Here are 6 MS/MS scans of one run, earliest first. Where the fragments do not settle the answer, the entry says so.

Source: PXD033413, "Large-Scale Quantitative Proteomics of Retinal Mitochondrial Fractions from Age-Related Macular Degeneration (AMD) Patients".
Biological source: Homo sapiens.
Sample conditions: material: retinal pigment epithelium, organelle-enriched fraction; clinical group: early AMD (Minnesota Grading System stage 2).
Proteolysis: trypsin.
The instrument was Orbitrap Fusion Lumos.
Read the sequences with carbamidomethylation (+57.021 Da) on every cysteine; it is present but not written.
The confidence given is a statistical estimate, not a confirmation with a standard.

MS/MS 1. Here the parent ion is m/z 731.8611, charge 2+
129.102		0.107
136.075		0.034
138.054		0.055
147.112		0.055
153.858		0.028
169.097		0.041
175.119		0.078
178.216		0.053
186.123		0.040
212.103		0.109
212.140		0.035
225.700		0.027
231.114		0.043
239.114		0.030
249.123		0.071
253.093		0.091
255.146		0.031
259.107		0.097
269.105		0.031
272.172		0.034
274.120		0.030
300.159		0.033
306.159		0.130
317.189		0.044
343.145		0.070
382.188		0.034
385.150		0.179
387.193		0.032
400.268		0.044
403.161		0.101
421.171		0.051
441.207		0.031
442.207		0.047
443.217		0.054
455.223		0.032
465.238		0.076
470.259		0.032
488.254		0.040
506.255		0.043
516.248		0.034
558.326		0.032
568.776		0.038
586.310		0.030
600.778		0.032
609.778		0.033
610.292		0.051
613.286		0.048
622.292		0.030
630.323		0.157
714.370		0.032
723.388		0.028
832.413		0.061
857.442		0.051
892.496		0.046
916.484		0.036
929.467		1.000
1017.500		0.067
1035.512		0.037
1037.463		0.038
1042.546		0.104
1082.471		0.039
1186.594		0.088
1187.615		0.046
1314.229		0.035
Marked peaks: 175.12: y1 +R; 630.32: y5; 832.41: y7 +TT; 929.47: y8 +P; 465.24: y8^2; 1042.55: y9 +L; 1186.59: y11 +GS; 421.17: b4; 259.11: b2-H2O; 403.16: b4-H2O; 516.25: b5-H2O; 249.12: a2
Suggested sequence: EFGSLPTTPSE[+14.0157]QR
Match probability: 0.75
Neutral mass: 1461.708 Da

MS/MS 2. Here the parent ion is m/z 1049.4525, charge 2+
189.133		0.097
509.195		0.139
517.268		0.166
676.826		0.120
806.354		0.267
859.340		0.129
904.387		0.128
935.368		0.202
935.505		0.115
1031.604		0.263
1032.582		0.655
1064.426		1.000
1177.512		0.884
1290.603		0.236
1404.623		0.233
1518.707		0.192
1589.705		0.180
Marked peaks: 189.13: y1 +R[+14.0157]; 517.27: y4 +QAE; 806.35: y6 +CE; 1064.43: y8 +EE; 1177.51: y9 +I; 1290.60: y10 +L; 1404.62: y11 +N; 1518.71: y12 +N; 1589.71: y13 +A; 509.20: b4
Suggested sequence: YSEEANNLIEECEQAER[+14.0157]
Match probability: 0.75
Also possible: YSEEANNLIEECEQAE[+14.0157]R, probability 0.10
From protein: ERO1-like protein alpha (ERO1A, Q96HE7) | Neutral mass: 2096.890 Da

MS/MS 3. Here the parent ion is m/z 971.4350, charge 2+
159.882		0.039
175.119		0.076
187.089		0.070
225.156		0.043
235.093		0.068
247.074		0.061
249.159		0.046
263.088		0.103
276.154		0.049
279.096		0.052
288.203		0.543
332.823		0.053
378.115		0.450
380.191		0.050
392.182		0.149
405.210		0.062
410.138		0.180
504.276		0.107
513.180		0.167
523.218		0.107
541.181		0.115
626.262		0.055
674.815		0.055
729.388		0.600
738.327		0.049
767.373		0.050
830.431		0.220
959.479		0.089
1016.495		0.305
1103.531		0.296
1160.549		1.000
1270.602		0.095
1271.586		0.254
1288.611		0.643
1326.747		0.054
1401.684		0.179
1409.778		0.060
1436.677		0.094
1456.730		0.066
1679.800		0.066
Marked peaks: 288.20: y2 +VR[+14.0157]; 504.28: y4 +TD; 729.39: y6 +PQ; 830.43: y7 +T; 959.48: y8 +E; 1016.50: y9 +G; 1103.53: y10 +S; 1160.55: y11 +G; 1288.61: y12 +Q; 1401.68: y13 +L; 1679.80: y15 +DY; 263.09: b2 +MM; 378.12: b3 +D; 541.18: b4 +Y; 1270.60: y12-H2O; 1271.59: y12-NH3; 235.09: a2; 513.18: a4; 247.07: MD internal; 279.10: DY internal; 392.18: DYL internal; 405.21: YLQ internal; 410.14: MDY internal; 523.22: MDYL internal
Suggested sequence: MMDYLQGSGETPQTDVR[+14.0157]
Match probability: 0.50
Also possible: MMDYLQGSGETPQTD[+14.0157]VR, probability 0.15
Neutral mass: 1940.855 Da

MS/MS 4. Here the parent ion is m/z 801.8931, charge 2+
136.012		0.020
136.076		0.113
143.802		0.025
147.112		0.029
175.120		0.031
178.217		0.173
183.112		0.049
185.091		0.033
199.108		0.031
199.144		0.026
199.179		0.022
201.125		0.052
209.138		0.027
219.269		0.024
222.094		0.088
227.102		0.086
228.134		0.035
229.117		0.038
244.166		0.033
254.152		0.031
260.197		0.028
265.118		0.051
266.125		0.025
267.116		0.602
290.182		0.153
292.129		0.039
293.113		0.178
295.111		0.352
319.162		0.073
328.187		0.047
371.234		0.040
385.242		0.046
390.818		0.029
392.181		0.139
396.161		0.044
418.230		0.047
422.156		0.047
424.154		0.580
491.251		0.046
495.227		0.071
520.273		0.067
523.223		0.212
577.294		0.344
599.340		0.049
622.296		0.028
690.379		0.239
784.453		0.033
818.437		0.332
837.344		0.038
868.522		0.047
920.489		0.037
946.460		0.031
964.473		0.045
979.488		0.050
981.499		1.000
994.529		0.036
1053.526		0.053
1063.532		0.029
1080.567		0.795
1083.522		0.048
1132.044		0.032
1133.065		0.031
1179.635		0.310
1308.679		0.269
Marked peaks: 175.12: y1 +R; 520.27: y4 +TE[+14.0157]T; 577.29: y5 +G; 690.38: y6 +I; 818.44: y7 +Q; 981.50: y8 +Y; 491.25: y8^2; 1080.57: y9 +V; 1179.64: y10 +V; 1308.68: y11 +E; 295.11: b2 +MY; 424.15: b3 +E; 523.22: b4 +V; 622.30: b5 +V; 1083.52: b9; 964.47: y8-NH3; 267.12: a2; 396.16: a3; 495.23: a4; 199.14: VV internal; 201.13: EV-CO internal; 229.12: EV internal; 265.12: YE-CO internal; 292.13: YQ internal; 293.11: YE internal; 328.19: EVV internal; 392.18: YEV internal; 136.08: imm Y
Suggested sequence: MYEVVYQIGTE[+14.0157]TR
Match probability: 0.40
Also possible: MYEVVYQIGTETR[+14.0157], probability 0.35
Neutral mass: 1601.772 Da

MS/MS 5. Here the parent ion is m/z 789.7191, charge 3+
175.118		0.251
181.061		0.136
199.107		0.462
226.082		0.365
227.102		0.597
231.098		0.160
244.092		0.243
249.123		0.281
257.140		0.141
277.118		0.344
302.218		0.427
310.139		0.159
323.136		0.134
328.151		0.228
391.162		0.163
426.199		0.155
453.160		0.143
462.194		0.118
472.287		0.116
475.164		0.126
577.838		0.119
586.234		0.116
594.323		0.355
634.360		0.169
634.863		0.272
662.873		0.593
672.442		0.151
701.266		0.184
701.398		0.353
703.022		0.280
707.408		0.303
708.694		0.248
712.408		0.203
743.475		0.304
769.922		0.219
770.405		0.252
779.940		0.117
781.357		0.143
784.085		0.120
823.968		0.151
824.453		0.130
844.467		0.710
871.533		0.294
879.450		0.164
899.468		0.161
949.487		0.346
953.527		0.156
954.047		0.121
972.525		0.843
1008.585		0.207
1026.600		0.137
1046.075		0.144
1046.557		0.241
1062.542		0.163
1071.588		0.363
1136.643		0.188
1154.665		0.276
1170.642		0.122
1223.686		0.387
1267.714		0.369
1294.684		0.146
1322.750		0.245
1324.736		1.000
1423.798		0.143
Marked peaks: 175.12: y1 +R; 594.32: y4 +YE[+14.0157]L; 707.41: y5 +I; 844.47: y6 +H; 972.53: y7 +Q; 1071.59: y8 +V; 1267.71: y10 +PV; 634.36: y10^2; 1324.74: y11 +G; 662.87: y11^2; 1423.80: y12 +V; 712.41: y12^2; 769.92: y13^2 +D; 949.49: y16^2 +TEE; 1062.54: y18^2 +PE; 708.69: y18^3; 244.09: b2 +EN; 226.08: b2-H2O; 323.14: b3-H2O; 453.16: b4-NH3; 199.11: PE-CO internal; 227.10: PE internal; 231.10: ET internal; 310.14: PET-H2O internal; 328.15: PET internal; 475.16: TEED internal; 586.23: PETEE internal; 701.27: PETEED internal
Suggested sequence: ENPETEEDVGPVVQHIYE[+14.0157]LR
Match probability: 0.60
Also possible: ENPETEEDVGPVVQHIYELR[+14.0157], probability 0.20
Neutral mass: 2366.135 Da

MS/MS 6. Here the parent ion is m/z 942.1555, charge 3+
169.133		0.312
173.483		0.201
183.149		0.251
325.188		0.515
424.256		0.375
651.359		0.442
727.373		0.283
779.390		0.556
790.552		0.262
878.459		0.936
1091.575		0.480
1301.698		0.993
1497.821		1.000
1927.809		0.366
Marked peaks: 779.39: y7; 878.46: y8 +V; 1091.58: y10 +NV; 1301.70: y12 +PL; 651.36: y12^2; 1497.82: y14 +PV; 325.19: PLN internal; 424.26: VPLN internal
Suggested sequence: LSDALAVEDDQVAPVPLNVVE[+14.0157]TSSSVR
Match probability: 0.25
Also possible: LSDALAVEDDQVAPVPLNVVETSSSVR[+14.0157], probability 0.10
Neutral mass: 2823.445 Da